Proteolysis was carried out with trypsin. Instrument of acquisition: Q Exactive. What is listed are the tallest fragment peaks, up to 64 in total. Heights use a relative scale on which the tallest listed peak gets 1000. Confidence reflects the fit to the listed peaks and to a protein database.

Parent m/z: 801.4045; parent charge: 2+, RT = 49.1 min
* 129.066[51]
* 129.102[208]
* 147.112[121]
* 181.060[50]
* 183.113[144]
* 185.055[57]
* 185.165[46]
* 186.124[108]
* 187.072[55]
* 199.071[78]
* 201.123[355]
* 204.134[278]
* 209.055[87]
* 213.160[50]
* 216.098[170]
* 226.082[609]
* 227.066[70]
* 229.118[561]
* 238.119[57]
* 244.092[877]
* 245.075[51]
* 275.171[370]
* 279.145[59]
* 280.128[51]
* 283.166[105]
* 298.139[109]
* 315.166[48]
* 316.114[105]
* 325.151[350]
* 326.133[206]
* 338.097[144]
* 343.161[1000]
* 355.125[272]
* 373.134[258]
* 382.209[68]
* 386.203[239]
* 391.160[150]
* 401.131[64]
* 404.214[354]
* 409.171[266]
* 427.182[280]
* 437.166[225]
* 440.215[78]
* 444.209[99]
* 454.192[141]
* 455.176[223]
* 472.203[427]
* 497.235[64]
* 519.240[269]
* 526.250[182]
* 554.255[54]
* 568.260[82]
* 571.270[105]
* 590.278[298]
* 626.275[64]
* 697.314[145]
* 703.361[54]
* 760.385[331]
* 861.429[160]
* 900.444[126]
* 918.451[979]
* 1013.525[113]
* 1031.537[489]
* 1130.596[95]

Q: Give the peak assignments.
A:
  147.11 y1 +K
  204.13 y2 +G
  275.17 y3 +A
  404.21 y4 +E
  519.24 y5 +D
  590.28 y6 +A
  703.36 y7 +L
  760.39 y8 +G
  861.43 y9 +T
  918.45 y10 +G
  1031.54 y11 +I
  1130.60 y12 +V
  229.12 b2 +VE
  343.16 b3 +N
  472.20 b4 +E
  571.27 b5 +V
  129.10 y1-H2O
  186.12 y2-H2O
  386.20 y4-H2O
  900.44 y10-H2O
  1013.53 y11-H2O
  325.15 b3-H2O
  326.13 b3-NH3
  454.19 b4-H2O
  455.18 b4-NH3
  201.12 a2
  315.17 a3
  444.21 a4
  129.07 int(AG)
  185.17 int(VI-CO)
  187.07 int(AD)
  213.16 int(VI)
  216.10 int(GTG)
  226.08 int(EN-H2O)
  227.07 int(DE-H2O)
  244.09 int(EN)
  245.08 int(DE)
  316.11 int(ADE)
  355.13 int(ENE-H2O)
  373.13 int(ENE)

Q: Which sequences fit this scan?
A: VENEVIGTGLADEAGK
Chance of being right: 0.99

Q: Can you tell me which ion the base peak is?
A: You are looking at b3 at m/z 343.161, which corresponds to the first 3 residues (VEN), charge 1+.

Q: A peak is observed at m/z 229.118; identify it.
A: The ion observed at m/z 229.118 is b2. It represents the first 2 residues (VE), charge 1+.

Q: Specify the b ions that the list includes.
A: b2, b3, b4 and b5.